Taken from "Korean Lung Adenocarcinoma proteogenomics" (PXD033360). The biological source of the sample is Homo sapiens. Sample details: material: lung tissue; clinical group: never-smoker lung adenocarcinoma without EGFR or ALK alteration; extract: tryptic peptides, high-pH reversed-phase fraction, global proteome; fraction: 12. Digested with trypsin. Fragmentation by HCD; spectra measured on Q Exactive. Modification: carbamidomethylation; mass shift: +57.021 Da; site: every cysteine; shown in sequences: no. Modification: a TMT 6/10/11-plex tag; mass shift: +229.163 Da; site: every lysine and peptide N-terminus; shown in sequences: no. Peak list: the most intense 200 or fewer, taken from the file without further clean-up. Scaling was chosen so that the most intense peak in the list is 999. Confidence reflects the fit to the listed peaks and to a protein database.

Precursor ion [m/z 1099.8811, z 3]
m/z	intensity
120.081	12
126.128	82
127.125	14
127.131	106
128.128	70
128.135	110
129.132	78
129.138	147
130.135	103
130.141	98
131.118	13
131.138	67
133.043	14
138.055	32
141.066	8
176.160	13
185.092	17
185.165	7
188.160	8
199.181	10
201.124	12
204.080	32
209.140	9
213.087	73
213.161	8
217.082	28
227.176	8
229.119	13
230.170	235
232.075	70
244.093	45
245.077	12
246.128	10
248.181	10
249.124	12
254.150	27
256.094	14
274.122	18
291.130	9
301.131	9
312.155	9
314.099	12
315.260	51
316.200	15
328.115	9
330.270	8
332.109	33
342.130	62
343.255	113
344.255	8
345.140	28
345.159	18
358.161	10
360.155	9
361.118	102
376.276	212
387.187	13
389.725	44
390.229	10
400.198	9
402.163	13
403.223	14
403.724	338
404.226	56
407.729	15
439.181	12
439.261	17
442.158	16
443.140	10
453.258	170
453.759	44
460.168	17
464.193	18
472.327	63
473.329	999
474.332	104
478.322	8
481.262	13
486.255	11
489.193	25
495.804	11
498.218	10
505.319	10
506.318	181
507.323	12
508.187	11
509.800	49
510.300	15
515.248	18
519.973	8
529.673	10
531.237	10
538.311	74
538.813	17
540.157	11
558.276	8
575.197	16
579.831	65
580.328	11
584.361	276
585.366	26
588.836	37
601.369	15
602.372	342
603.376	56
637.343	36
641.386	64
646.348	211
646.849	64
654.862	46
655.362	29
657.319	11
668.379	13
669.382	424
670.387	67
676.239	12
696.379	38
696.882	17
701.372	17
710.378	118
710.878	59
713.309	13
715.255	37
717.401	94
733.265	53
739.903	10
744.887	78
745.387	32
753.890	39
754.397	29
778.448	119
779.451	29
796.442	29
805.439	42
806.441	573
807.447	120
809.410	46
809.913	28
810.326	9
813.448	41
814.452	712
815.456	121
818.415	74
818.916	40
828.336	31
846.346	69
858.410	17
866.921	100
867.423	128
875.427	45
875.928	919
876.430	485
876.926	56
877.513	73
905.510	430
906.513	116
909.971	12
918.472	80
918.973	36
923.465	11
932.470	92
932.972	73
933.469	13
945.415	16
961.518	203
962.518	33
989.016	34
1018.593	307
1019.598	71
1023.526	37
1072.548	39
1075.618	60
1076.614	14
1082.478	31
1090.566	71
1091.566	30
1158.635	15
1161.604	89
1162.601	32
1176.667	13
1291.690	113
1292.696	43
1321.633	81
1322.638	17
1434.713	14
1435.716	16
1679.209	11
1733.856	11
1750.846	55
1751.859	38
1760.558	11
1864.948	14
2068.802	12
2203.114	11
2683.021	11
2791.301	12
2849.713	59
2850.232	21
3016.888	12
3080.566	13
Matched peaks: 120.081 imm. F, 126.128 tag reporter, 127.125 tag reporter, 127.131 tag reporter, 128.128 tag reporter, 128.135 tag reporter, 129.132 tag reporter, 129.138 tag reporter, 130.135 tag reporter, 130.141 tag reporter, 131.138 tag reporter, 133.043 imm. C(cam), 185.092 internal-PD-CO, 185.165 internal-VL-CO, 199.181 internal-IL-CO, 201.124 internal-DI-CO, 204.080 internal-CA-CO, 213.087 internal-PD, 213.161 internal-VL, 217.082 internal-TD, 227.176 internal-IL, 229.119 internal-DI, 230.170 intact tag, 232.075 internal-CA, 244.093 internal-DQ, 245.077 internal-ED, 246.128 internal-LC-CO, 274.122 internal-LC, 301.131 internal-YH, 314.099 internal-SED-H2O, 315.260 a(1), 332.109 internal-SED, 342.130 internal-PDE, 343.255 b(1), 344.255 b(1) M+1, 345.140 internal-TDQ, 345.159 internal-LCA, 358.161 internal-EDI, 360.155 internal-FPD, 361.118 internal-CAE, 376.276 y(1), 387.187 internal-LGTD, 400.198 internal-YHV, 402.163 internal-GTDQ, 403.724 b(4) 2+, 404.226 b(4) 2+ M+1, 407.729 y(5) 2+, 439.181 internal-PDEP, 453.258 b(5) 2+, 453.759 b(5) 2+ M+1, 460.168 internal-DQSE, 464.193 internal-YYH, 473.329 y(2), 474.332 y(2) M+1, 478.322 a(2), 481.262 y(6) 2+, 506.318 b(2), 507.323 b(2) M+1, 508.187 internal-CAEF, 509.800 b(6) 2+, 510.300 b(6) 2+ M+1, 538.311 b(7) 2+, 538.813 b(7) 2+ M+1, 579.831 b(8)-H2O 2+, 580.328 b(8)-H2O 2+ M+1, 584.361 y(3)-H2O, 585.366 y(3)-H2O M+1, 588.836 b(8) 2+, 602.372 y(3), 603.376 y(3) M+1, 637.343 b(9)-H2O 2+, 641.386 a(3), 646.348 b(9) 2+, 646.849 b(9) 2+ M+1, 669.382 b(3), 670.387 b(3) M+1, 701.372 b(10)-H2O 2+, 710.378 b(10) 2+, 710.878 b(10) 2+ M+1, 717.401 y(4), 744.887 b(11)-H2O 2+, 745.387 b(11)-H2O 2+ M+1, 753.890 b(11) 2+, 754.397 b(11) 2+ M+1, 778.448 a(4), 779.451 a(4) M+1, 796.442 y(5)-H2O, 806.441 b(4), 807.447 b(4) M+1, 809.410 b(12)-H2O 2+, 809.913 b(12)-H2O 2+ M+1, 814.452 y(5), 815.456 y(5) M+1, 818.415 b(12) 2+, 818.916 b(12) 2+ M+1, 866.921 b(13)-H2O 2+, 867.423 b(13)-NH3 2+, 875.928 b(13) 2+, 876.430 b(13) 2+ M+1, 876.926 b(13) 2+ M+2, 877.513 a(5), 905.510 b(5), 906.513 b(5) M+1, 923.465 b(14)-H2O 2+, 932.470 b(14) 2+, 932.972 b(14) 2+ M+1, 933.469 b(14) 2+ M+2, 961.518 y(6), 962.518 y(6) M+1, 989.016 b(15) 2+, 1018.593 b(6), 1019.598 b(6) M+1, 1072.548 y(7)-H2O, 1075.618 b(7), 1076.614 b(7) M+1, 1090.566 y(7), 1091.566 y(7) M+1, 1161.604 y(8), 1162.601 y(8) M+1, 1176.667 b(8), 1291.690 b(9), 1292.696 b(9) M+1, 1321.633 y(9), 1322.638 y(9) M+1, 1434.713 y(10), 1435.716 y(10) M+1, 1750.846 b(13), 1751.859 b(13) M+1
Candidate: LYYHVLGTDQSEDILCAEFPDEPK
Confidence in the match: secure, 99%
Alternative assignments: none
Precursor error: -3.1 ppm
Cleavages seen: 23 of 23
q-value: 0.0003
Protein: Prolyl endopeptidase (PREP, P48147)
Position in protein: 210-233
Species: Homo sapiens
Measured neutral mass: 3296.621 Da